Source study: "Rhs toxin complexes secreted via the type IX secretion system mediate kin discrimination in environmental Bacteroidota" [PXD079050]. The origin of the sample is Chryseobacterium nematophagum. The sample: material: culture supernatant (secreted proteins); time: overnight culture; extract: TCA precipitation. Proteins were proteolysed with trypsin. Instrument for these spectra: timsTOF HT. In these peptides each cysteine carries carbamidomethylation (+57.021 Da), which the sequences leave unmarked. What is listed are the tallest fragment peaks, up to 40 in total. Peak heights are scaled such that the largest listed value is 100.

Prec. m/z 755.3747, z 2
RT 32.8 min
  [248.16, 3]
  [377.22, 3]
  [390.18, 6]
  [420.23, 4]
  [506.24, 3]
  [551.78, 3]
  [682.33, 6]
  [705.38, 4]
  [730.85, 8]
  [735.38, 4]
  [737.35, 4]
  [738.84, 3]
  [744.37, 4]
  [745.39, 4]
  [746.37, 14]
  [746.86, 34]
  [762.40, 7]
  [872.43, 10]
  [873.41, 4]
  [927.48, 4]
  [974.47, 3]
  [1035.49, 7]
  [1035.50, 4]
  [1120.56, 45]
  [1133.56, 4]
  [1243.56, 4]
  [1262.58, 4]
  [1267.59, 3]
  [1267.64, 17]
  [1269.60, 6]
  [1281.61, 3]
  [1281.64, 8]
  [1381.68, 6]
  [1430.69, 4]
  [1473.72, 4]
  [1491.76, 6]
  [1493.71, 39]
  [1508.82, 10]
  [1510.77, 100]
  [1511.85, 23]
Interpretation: QNFPNFKQEETK 99%
Elemental formula: C67H100N18O22
Organism: Chryseobacterium nematophagum
Precursor neutral mass: 1508.735 Da
Termini: one end was not made by the enzyme
Fragment ions: {"248.16": "y(2)+", "506.24": "y(4)+", "762.40": "y(6)+", "1120.56": "y(9)+", "1267.64": "y(10)+", "1381.68": "y(11)+", "390.18": "b(3)+", "1133.56": "b(9)+", "1262.58": "b(10)+", "682.33": "b(11)++", "551.78": "y(9)-H2O++", "746.37": "precursor-H2O++", "746.86": "precursor-NH3++", "744.37": "int PNFKQE"}